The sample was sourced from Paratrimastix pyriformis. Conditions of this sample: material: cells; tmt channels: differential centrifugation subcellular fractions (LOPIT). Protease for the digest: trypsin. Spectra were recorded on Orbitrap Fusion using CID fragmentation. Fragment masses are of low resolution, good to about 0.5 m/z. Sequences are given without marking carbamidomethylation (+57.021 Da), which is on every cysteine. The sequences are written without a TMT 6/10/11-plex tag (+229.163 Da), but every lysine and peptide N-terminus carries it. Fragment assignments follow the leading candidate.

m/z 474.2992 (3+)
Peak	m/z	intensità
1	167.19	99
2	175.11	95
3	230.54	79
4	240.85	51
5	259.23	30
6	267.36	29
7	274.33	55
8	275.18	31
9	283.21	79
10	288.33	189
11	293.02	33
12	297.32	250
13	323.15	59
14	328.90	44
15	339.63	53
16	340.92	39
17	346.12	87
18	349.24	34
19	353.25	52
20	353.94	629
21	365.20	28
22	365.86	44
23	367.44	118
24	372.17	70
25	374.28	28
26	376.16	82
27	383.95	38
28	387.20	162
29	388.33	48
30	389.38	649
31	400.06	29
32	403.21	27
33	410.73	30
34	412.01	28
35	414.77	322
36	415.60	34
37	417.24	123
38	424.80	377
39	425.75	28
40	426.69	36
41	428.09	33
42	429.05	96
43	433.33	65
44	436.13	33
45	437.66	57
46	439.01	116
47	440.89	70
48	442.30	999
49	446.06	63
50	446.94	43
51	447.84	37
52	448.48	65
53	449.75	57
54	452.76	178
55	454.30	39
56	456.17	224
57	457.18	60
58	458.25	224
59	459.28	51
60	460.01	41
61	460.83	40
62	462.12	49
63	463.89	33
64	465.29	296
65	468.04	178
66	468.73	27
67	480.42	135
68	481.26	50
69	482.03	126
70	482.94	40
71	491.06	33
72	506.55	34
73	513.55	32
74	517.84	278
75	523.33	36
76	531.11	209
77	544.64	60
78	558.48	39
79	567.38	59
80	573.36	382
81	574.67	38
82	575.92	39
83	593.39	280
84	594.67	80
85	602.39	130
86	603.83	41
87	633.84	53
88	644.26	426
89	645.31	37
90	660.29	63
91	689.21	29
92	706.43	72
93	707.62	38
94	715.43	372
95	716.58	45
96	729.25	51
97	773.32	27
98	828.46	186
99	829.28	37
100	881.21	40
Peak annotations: y1 (175.11), y2 (288.33), y3 (387.20), y4 (458.25), y5 (573.36), y6 (644.26), y7 (715.43), y8 (828.46), y8++ (414.77), b2 (480.42), b3 (593.39), b3++ (297.32), b4 (706.43), b4++ (353.94), b5++ (389.38), b6++ (424.80), b8++ (517.84), y3 M+1 (388.33), y4 M+1 (459.28), b2 M+1 (481.26), y6 M+1 (645.31), b4 M+1 (707.62), y7 M+1 (716.58), y8 M+1 (829.28)
Assignment: HILLAADAVLR (prob. 99%)
Modifications: only the fixed ones
Elemental formula: C62[13C]4H114N17[15N]O16
Share of listed intensity explained: 48%
Backbone bonds with an ion: 9 of 10
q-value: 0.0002
Taxon: Paratrimastix pyriformis
Neutral mass: 1419.876 Da
Order taken from the database: H1-I2